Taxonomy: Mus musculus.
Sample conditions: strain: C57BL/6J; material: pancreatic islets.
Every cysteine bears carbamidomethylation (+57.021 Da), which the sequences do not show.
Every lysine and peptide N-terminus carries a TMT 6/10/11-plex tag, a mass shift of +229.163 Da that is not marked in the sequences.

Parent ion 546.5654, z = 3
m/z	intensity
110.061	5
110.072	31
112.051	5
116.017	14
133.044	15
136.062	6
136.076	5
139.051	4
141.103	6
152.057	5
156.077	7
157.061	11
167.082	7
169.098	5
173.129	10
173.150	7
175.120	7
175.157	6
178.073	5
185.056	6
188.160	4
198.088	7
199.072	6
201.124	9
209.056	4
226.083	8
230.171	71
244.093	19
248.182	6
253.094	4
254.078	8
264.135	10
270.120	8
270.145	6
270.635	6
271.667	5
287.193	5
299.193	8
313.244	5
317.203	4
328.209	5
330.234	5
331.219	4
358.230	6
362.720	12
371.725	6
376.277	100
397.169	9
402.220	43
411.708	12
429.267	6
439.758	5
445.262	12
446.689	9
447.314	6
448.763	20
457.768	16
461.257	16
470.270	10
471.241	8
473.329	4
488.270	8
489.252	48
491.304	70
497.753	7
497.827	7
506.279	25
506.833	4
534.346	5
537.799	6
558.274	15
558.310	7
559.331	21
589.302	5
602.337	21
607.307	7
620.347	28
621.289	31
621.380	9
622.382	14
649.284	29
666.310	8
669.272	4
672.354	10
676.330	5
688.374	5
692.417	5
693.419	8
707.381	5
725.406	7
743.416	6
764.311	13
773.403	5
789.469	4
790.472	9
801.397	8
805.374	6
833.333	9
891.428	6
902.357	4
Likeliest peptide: GDSCDS[Phospho]SEDK
P(correct): 75%
Next best: GDSCDSS[Phospho]EDK (20%)
Positional isomers that this scan does not fully resolve.
Fragment assignments (first sequence):
376.277 → y1
491.304 → y2
620.347 → y3
707.381 → y4
287.193 → b1
402.220 → b2
489.252 → b3
649.284 → b4
764.311 → b5
602.337 → y3-H2O
891.428 → y6-H3PO4
471.241 → b3-H2O
833.333 → b6-H3PO4
461.257 → a3
621.289 → a4
133.044 → imm(C(cam))
230.171 → whole tag